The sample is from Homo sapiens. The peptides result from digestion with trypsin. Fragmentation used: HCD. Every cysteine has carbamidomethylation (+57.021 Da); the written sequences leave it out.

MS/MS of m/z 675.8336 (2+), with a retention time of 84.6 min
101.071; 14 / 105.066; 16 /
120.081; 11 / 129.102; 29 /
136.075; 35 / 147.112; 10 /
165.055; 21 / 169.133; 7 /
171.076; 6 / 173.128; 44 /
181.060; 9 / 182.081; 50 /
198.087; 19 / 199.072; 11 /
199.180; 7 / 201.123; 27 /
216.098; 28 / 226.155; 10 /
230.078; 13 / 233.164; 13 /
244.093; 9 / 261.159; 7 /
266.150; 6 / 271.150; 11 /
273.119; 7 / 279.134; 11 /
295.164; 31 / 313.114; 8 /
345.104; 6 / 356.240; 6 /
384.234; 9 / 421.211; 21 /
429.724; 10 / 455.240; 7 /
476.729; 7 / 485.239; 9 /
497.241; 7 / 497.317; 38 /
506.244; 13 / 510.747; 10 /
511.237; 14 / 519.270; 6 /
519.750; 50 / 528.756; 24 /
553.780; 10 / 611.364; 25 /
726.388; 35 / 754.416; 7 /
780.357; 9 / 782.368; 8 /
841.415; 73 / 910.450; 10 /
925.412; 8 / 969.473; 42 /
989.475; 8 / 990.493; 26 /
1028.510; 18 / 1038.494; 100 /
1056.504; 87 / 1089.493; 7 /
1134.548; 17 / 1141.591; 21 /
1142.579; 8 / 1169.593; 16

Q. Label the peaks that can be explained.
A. 182.081 = y1 +Y | 295.164 = y2 +L | 271.150 = b3 +GGR | 384.234 = b4 +I | 497.317 = b5 +I | 611.364 = b6 +N | 726.388 = b7 +D | 841.415 = b8 +D | 421.211 = b8^2+ | 969.473 = b9 +Q | 485.239 = b9^2+ | 1056.504 = b10 +S | 528.756 = b10^2+ | 1169.593 = b11 +L | 476.729 = b9-NH3^2+ | 1038.494 = b10-H2O | 519.750 = b10-H2O^2+ | 356.240 = a4 | 1028.510 = a10 | 1141.591 = a11 | 173.128 = internal SL-CO | 198.087 = internal QS-H2O | 201.123 = internal SL | 216.098 = internal QS | 230.078 = internal ND | 244.093 = internal DQ | 345.104 = internal NDD | 101.071 = imm Q | 136.075 = imm Y

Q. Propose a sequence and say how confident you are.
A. GGRIINDDQSLY
How sure: 99%

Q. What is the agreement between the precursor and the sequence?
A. Calculated m/z: 675.8360; error: -3.6 ppm.